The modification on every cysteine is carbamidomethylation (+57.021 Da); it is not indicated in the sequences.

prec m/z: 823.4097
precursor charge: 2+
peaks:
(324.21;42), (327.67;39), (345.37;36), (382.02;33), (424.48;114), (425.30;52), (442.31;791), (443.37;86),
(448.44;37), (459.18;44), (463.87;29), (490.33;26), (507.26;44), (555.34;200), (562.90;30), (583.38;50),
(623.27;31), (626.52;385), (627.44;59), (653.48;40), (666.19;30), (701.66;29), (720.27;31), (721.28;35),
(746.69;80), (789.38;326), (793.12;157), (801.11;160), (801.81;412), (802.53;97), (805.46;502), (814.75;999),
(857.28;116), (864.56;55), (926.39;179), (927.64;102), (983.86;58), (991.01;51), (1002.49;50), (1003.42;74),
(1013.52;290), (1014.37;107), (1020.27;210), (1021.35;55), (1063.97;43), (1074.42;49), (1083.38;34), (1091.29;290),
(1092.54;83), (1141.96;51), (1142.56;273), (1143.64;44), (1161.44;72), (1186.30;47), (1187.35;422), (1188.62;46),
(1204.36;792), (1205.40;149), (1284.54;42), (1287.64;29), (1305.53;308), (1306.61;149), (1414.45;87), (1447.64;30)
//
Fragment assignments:
324.21,b2-17
345.37,y3
442.31,y4
443.37,y4 13C
463.87,y8(2+)
507.26,y9(2+)
555.34,y5
626.52,y6
627.44,y6 13C
653.48,y11(2+)
720.27,b5
746.69,y12(2+)
789.38,y7
814.75,parent-18(2+)
857.28,b6
926.39,y8
1002.49,b7-18
1003.42,b7-17
1013.52,y9
1014.37,y9 13C
1020.27,b7
1021.35,b7 13C
1074.42,b8-17
1091.29,b8
1142.56,y10
1143.64,y10 13C
1187.35,b9-17
1204.36,b9
1205.40,b9 13C
1284.54,b10-17
1287.64,y11-18
1305.53,y11
1306.61,y11 13C
1414.45,b11
Peptide candidates:
* [Delta:H(2)C(2)]-QWYESHYALPLGR (confidence 0.85)
* something else (confidence 0.15)
PTMs: an acetaldehyde adduct on the N-terminus
Calculated monoisotopic mass: 1644.8049 Da
Mass error: -0.0 ppm
Bonds covered: 11 of 12
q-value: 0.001
Protein: Small ribosomal subunit protein eS8 (RPS8, P62241)
Position in protein: 111-123
Organism: Homo sapiens
Precursor neutral mass: 1644.805 Da
Residues the ladder does not order: G12-R13

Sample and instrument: This one is from Homo sapiens. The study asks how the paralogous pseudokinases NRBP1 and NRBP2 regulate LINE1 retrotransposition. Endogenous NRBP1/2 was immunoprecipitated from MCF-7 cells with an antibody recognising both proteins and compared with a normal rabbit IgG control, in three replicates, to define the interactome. Experimental condition: strain: MCF-7; material: cells; extract: immunoprecipitate, in-gel trypsin digest. Proteolytic enzyme: trypsin. Fragment tolerance: 0.5 m/z.